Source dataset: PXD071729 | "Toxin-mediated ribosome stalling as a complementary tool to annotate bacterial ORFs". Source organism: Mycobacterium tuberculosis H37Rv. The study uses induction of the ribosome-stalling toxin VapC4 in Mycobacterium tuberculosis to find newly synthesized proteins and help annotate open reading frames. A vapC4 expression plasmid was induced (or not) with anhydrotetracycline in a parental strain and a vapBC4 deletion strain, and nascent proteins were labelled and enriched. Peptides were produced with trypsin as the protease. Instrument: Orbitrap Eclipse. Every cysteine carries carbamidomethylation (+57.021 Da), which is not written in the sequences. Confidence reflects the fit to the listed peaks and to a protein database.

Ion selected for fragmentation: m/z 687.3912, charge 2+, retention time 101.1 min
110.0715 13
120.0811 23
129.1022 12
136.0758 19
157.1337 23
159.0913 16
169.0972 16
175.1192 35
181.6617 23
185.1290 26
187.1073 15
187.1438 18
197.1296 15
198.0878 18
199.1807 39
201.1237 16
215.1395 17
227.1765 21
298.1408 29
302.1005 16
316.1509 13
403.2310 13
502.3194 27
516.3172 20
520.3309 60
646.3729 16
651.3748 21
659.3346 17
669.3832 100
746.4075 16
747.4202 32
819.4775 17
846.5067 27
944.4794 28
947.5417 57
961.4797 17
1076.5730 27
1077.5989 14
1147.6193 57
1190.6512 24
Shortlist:
- LLAEQW(kyn)LLVER: 0.90
Modifications: oxidation to kynurenine on W6 | Formula: C63H104N16O18 | Error: -2.6 ppm | Species: Mycobacterium tuberculosis | Observed mass: 1372.768 Da
Ions assigned: [(159.0913, "imm W"), (175.1192, "y1"), (199.1807, "a2"), (227.1765, "b2"), (403.2310, "y3"), (516.3172, "y4"), (819.4775, "y6"), (947.5417, "y7"), (1076.5730, "y8"), (1147.6193, "y9")]